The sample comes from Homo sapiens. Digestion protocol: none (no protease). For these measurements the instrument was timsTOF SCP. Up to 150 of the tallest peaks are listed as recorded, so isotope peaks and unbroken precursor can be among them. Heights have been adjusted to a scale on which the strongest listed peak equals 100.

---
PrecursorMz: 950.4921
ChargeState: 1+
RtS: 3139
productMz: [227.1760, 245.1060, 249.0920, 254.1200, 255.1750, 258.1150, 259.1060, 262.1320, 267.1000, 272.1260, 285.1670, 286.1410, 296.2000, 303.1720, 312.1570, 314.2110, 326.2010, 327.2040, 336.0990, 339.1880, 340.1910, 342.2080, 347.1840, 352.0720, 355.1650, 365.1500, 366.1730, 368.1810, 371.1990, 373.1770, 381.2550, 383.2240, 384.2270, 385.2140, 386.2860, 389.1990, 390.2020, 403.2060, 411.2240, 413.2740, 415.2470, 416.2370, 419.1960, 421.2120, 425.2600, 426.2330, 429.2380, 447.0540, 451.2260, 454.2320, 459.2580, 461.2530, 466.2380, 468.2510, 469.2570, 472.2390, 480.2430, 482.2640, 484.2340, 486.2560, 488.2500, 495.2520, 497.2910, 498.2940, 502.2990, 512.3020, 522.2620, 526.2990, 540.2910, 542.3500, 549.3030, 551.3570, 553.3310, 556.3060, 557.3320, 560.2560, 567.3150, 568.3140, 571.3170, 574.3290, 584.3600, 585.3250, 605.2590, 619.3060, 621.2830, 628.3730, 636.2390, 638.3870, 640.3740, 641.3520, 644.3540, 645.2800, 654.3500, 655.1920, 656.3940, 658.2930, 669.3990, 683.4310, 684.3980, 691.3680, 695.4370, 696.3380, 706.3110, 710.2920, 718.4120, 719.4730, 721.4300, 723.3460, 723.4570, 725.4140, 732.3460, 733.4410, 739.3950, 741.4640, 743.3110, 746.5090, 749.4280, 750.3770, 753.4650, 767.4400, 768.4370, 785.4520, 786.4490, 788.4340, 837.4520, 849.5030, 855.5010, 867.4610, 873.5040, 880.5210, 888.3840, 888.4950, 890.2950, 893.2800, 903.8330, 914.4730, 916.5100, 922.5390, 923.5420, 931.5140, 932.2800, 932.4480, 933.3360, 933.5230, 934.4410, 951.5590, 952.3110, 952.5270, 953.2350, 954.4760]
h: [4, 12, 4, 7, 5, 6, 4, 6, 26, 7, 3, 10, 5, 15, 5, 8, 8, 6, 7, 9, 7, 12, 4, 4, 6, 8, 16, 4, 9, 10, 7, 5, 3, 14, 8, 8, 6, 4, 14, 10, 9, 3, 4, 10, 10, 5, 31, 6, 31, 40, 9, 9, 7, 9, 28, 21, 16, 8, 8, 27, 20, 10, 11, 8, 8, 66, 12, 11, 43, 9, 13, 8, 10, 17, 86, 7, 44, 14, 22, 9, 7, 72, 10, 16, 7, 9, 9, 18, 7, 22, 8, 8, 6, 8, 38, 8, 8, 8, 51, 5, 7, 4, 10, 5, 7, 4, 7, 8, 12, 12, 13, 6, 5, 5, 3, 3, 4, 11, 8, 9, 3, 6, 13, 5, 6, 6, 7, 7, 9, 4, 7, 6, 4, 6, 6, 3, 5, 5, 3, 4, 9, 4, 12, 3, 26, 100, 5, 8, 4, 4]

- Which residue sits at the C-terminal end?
  That is methionine (M).

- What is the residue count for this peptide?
  It has 9 residues.

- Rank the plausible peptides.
  SLLDGVVTM(ox)
P(correct): 0.99

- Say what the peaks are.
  {"267.1000": "y2", "366.1730": "y3", "522.2620": "y5", "750.3770": "y7", "314.2110": "b3", "429.2380": "b4", "486.2560": "b5", "585.3250": "b6", "684.3980": "b7", "785.4520": "b8", "249.0920": "y2-H2O", "411.2240": "b4-H2O", "468.2510": "b5-H2O", "567.3150": "b6-H2O", "767.4400": "b8-H2O", "557.3320": "a6", "656.3940": "a7", "272.1260": "int(DGV)", "286.1410": "int(LDG)", "342.2080": "int(LLD)", "371.1990": "int(DGVV)", "385.2140": "int(LDGV)", "568.3140": "b6-H2O iso1", "768.4370": "b8-H2O iso1"}